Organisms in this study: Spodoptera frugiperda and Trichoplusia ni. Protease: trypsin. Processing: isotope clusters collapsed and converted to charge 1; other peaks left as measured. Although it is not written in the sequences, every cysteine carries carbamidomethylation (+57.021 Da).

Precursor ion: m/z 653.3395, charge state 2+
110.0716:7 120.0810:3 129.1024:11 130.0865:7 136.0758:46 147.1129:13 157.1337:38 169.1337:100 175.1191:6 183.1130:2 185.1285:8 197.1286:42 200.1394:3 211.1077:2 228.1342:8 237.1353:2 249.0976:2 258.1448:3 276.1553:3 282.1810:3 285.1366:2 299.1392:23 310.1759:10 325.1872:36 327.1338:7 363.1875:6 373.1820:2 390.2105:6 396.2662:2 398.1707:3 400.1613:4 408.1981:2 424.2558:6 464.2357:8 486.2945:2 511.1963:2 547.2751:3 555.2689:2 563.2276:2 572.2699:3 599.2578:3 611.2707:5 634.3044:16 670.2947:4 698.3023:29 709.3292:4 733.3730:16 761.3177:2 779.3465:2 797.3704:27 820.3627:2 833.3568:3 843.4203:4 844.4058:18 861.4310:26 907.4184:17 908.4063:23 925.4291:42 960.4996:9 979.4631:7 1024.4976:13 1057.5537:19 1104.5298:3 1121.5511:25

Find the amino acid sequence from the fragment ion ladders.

Since the precursor at m/z 653.3395 has charge 2+, its neutral mass is 1304.664 Da.

y series | from C-terminus | start H2O + H+ (19.018):
y1 147.1129: +128.0951 = K
y2 276.1553: +129.0424 = E
y3 363.1875: +87.0322 = S
y4 464.2357: +101.0482 = T
y5 611.2707: +147.0350 = M(+15.99)
y6 698.3023: +87.0316 = S
y7 797.3704: +99.0681 = V
y8 925.4291: +128.0587 = Q
y9 1024.4976: +99.0685 = V
y10 1121.5511: +97.0535 = P
Subtract the last y ion from the whole peptide (MH+): 184.12 = perhaps A + L/I (order unknown)

b ladder (N-terminus first), start = proton (1.007):
b2 185.1285: +184.1212 = perhaps A + L/I (order unknown)
b3 282.1810: +97.0525 = P

Together the steps give [184.1212 Da]PVQVSM[Oxidation]TSEK, with each open stretch written as its mass.

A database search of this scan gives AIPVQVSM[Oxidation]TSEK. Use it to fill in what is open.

184.1212: AI, 184.121 by calculation
Peptide mass: 1304.665 Da (calculated).

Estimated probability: 99%
Fragment matches: 129.1024 = y1-H2O | 130.0865 = y1-NH3 | 147.1129 = y1 | 157.1337 = a2 | 185.1285 = b2 | 258.1448 = y2-H2O | 276.1553 = y2 | 282.1810 = b3 | 325.1872 = int(PVQ) | 363.1875 = y3 | 424.2558 = int(PVQV) | 464.2357 = y4 | 547.2751 = y5-CH4SO | 611.2707 = y5 | 634.3044 = y6-CH4SO | 698.3023 = y6 | 733.3730 = y7-CH4SO | 797.3704 = y7 | 861.4310 = y8-CH4SO | 907.4184 = y8-H2O | 908.4063 = y8-NH3 | 925.4291 = y8 | 960.4996 = y9-CH4SO | 1024.4976 = y9 | 1057.5537 = y10-CH4SO | 1104.5298 = y10-NH3 | 1121.5511 = y10